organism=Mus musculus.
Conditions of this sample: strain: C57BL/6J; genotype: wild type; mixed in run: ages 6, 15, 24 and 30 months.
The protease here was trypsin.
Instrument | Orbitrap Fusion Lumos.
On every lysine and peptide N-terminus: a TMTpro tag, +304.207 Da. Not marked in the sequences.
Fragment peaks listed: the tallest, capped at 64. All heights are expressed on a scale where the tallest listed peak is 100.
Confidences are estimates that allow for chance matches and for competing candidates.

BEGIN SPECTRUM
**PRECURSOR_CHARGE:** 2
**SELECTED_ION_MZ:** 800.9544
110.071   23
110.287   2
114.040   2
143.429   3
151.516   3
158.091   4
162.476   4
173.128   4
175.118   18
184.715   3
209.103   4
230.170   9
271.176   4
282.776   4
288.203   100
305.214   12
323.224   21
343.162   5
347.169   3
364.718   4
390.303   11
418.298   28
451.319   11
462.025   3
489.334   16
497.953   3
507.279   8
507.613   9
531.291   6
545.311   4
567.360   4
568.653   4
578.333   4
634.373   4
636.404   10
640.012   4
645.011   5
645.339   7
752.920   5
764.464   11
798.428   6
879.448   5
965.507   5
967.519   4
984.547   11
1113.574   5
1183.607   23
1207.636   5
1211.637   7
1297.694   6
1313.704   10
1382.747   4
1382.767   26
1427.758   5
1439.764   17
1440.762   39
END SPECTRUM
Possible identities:
- IAFQYGITDLR | secure
Modifications: only the fixed ones
Formula: C68[13C]7H118N16[15N]2O20
Calculated monoisotopic mass: 1599.8945 Da
Error: -0.2 ppm
Intensity explained: 48%
Cleavages seen: 7 of 10
Marked peaks: y1-NH3 158.091, y1 175.118, y2-NH3 271.176, y2 288.203, whole tag 305.214, int(AFQ) 347.169, a1 390.303, b1 418.298, b2 489.334, b3 636.404, b4 764.464, y8 965.507, b6-NH3 967.519, b6 984.547, y10 1183.607, b9 1313.704